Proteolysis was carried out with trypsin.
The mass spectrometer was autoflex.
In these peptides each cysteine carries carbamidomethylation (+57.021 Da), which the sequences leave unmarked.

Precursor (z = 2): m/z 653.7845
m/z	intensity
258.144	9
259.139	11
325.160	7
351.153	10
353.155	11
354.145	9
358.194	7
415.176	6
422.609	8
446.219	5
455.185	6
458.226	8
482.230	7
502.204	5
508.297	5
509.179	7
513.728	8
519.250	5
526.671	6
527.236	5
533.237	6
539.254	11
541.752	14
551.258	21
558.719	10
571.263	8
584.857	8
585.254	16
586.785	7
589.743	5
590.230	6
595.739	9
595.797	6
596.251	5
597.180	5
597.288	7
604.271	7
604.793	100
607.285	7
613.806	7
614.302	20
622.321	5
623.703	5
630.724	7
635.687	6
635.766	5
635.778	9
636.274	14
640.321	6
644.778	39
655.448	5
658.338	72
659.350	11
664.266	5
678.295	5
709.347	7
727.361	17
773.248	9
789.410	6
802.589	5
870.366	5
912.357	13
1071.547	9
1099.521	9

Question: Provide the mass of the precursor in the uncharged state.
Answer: 1305.554 Da. Working: subtract the proton mass 1.00728 from the m/z, then multiply by 2.

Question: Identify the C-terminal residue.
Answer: Lysine (K).

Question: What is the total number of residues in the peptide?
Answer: Its length is 11 residues.

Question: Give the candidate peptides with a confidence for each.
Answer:
  HSEKS[Phospho]PPSTEK (confidence 98%)

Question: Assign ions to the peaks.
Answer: 258.144: y(2)-H2O | 354.145: b(3) | 446.219: y(4)-H2O | 482.230: b(4) | 533.237: y(9)-NH3^2 | 541.752: y(9)^2 | 551.258: b(5)-H3PO4 | 585.254: y(10)^2 | 604.793: precursor-H3PO4^2 | 640.321: y(6)-H2O | 644.778: precursor-H2O^2 | 658.338: y(6) | 727.361: y(7)-H3PO4 | 912.357: b(8)-H2O | 1071.547: y(10)-H3PO4

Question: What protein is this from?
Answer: Isoform 2 of UPF0547 protein C16orf87 (C16orf87, Q6PH81-2), residues 46 to 56.

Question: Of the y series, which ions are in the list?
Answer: y6, y9 and y10.